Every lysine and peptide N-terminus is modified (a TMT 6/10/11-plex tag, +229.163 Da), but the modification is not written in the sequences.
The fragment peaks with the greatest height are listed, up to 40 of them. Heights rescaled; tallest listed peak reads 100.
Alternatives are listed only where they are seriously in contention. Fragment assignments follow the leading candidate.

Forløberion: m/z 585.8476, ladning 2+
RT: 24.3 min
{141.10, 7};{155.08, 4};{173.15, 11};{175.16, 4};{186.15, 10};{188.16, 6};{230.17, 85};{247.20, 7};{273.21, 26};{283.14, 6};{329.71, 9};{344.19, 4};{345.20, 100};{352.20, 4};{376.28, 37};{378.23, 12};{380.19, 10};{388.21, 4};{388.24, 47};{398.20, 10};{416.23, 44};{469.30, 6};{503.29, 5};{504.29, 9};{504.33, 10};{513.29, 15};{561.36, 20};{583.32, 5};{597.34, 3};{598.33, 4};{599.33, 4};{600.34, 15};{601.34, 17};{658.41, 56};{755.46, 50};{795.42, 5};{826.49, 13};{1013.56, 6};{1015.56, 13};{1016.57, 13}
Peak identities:
376.28  y1+ +K
504.33  y2+ +Q
561.36  y3+ +G
658.41  y4+ +P
329.71  y4++
755.46  y5+ +P
378.23  y5++
826.49  y6+ +A
345.20  b1+ +D
416.23  b2+ +A
513.29  b3+ +P
795.42  b6+ +PGQ
388.24  a2+
155.08  internal PG
283.14  internal PGQ
380.19  internal PPGQ
230.17  cleaved tag
Assignment: DAPPGQK
P(correct): 0.99
Modified residues: only the fixed ones
Elemental formula: C46[13C]8H89N11[15N]2O15
Calculated mass: 1169.6810 Da
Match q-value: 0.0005
Precursor neutral mass: 1169.681 Da
Stretches of unproven order: none

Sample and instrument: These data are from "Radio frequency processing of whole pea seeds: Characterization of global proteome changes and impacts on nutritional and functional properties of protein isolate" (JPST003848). Source species: Lathyrus oleraceus subsp. oleraceus. Conditions of this sample: material: seed protein isolate. The digest was prepared with trypsin. The mass spectrometer used was Q Exactive, with HCD as the fragmentation method.